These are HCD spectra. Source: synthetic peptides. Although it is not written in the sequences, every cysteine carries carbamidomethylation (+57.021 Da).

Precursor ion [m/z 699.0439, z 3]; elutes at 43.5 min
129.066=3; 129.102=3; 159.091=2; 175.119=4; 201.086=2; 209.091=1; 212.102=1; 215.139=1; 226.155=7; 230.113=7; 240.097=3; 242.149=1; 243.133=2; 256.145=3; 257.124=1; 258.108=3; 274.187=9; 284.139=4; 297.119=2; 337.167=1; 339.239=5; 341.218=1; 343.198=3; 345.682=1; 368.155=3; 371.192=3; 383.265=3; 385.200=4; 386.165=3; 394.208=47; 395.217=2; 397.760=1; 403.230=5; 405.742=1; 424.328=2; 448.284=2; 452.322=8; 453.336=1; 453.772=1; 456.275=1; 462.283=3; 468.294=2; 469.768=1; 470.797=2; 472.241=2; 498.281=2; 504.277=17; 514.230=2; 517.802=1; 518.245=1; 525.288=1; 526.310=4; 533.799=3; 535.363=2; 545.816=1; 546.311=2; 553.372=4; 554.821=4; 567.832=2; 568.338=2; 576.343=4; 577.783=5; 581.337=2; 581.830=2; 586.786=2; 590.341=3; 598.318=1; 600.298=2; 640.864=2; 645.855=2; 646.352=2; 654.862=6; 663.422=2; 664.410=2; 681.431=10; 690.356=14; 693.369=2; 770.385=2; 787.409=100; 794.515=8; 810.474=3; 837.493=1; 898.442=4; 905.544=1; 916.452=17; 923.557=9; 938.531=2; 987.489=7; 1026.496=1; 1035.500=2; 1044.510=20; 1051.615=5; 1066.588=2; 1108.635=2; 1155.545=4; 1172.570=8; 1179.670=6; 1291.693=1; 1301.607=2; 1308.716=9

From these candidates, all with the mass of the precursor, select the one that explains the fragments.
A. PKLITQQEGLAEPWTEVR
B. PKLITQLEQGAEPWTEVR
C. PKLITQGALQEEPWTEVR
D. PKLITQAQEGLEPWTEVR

PKLITQLEQGAEPWTEVR, labeled B. Looking at matched b and y ions, we get 25 for A, 32 for B, 19 for C and 21 for D.

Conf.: 99%
Interpreted peaks:
y6+	787.409
y6++	394.208
y9+	1044.510
y4+	504.277
y7+	916.452
y5+	690.356
b6+	681.431
y2+	274.187
b8+	923.557
b12+	1308.716
b4+	452.322
b7+	794.515
y10+	1172.570
b2+	226.155
internal TQ	230.113
y8+	987.489
b12++	654.862
b11+	1179.670
y10-H2O++	577.783
b3+	339.239
y3+	403.230
b9+	1051.615
b9++	526.310
internal PW	284.139
b10++	554.821
y6-H2O++	385.200
y7-H2O+	898.442
y10-NH3+	1155.545
y1+	175.119
b5+	553.372
internal EQ	258.108
internal PW-CO	256.145
internal ITQ	343.198
b11++	590.341
b8++	462.283
internal QLE	371.192
internal EQ-H2O	240.097
internal EQGA	386.165
internal GA	129.066
b10+	1108.635
a4+	424.328
internal LE	243.133
b12-NH3++	646.352
y11+	1301.607
y6-NH3+	770.385
b10-NH3++	546.311
internal AE	201.086
internal EPWT	514.230
b11-NH3++	581.830
internal TQLE	472.241
y10++	586.786
b11-H2O++	581.337
parent-NH3+++	693.369
b6-H2O+	663.422
b5-H2O+	535.363
Imm-W	159.091
b12-H2O++	645.855
b7++	397.760
internal IT	215.139
y9-H2O+	1026.496
y5-NH3++	337.167
b12-NH3+	1291.693
internal TQ-H2O	212.102
b6++	341.218
b10-H2O++	545.816
b8-H2O+	905.544
b9-NH3++	517.802
y5++	345.682
internal QGA	257.124
internal QL	242.149
b8-NH3++	453.772